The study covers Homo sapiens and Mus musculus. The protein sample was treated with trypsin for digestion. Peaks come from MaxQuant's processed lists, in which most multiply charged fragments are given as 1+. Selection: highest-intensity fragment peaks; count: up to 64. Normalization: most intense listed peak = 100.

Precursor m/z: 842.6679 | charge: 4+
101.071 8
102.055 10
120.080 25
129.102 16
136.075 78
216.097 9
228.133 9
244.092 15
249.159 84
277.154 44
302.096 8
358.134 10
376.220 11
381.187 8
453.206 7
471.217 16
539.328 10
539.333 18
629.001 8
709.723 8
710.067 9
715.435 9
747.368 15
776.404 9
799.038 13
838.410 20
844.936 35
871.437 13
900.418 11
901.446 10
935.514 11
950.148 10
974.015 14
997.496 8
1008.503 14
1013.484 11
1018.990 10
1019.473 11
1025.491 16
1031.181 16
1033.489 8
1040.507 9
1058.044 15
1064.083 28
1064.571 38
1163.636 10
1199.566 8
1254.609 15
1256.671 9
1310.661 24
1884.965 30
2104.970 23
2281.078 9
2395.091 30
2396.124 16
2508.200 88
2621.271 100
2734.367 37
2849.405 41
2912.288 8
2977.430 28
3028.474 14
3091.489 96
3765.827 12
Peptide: no reliable match
Observed mass: 3366.642 Da